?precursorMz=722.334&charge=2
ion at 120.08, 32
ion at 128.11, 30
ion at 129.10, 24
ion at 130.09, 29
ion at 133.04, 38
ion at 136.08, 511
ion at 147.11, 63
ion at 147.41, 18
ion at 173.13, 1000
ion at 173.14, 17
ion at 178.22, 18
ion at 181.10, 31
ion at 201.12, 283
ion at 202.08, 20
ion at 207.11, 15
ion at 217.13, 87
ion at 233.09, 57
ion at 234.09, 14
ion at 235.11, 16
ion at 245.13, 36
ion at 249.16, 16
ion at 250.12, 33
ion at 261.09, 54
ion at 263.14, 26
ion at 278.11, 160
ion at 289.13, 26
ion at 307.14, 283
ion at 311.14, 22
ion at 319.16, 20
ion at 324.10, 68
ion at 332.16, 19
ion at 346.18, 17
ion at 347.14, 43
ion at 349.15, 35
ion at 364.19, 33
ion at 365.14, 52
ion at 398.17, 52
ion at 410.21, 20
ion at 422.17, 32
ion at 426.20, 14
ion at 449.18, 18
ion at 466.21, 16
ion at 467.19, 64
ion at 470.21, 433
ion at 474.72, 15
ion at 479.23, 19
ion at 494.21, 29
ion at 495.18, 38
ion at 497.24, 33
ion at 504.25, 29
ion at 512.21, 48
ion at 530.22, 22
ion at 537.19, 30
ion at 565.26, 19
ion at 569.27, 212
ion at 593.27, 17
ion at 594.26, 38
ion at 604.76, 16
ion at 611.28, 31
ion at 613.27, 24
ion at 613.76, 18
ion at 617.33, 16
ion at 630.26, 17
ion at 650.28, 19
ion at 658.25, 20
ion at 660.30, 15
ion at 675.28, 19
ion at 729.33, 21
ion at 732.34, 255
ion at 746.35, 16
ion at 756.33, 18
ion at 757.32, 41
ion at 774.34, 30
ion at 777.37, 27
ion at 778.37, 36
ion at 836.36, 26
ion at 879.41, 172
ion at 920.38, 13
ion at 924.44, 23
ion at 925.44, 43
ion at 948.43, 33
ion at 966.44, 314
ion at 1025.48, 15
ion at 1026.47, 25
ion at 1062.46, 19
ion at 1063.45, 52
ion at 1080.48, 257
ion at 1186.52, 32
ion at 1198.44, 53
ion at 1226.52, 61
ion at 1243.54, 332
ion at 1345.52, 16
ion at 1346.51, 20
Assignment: SIYNSFYVYC[Carbamidomethyl]K (prob. 99%)
PTMs: carbamidomethylation on C10 | Molecular formula: C68H94N14O19S | Monoisotopic mass: 1442.6540 Da | Cleavages seen: 9 of 10 | Neutral mass: 1442.653 Da | Residues the ladder does not order: S1-I2
Assigned peaks: imm. F 120.08; y1-H2O 129.10; y1-NH3 130.09; imm. C(cam) 133.04; imm. Y 136.08; y1 147.11; a2 173.13; b2 201.12; int NS 202.08; int SF-CO 207.11; int SF 235.11; int YN-CO 250.12; int YV 263.14; int YN 278.11; y2-H2O 289.13; y2 307.14; int FY 311.14; int YC[Carbamidomethyl] 324.10; b3-H2O 346.18; int YNS-H2O 347.14; int NSF 349.15; b3 364.19; int YNS 365.14; int SFY 398.17; int FYV 410.21; int YVY 426.20; y3 470.21; y7-H2O 2+ 474.72; int SFYV 497.24; int YNSF 512.21; b5 565.26; y4 569.27; y9-H2O 2+ 613.27; y9-NH3 2+ 613.76; y5 732.34; y6 879.41; y7-H2O 948.43; y7 966.44; y8-NH3 1063.45; y8 1080.48; y9-NH3 1226.52; y9 1243.54

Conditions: Recorded for this sample: run type: standard; material: synthetic tryptic peptide pool. Fragmentation by HCD; spectra measured on Orbitrap Fusion ETD. Source: synthetic peptides.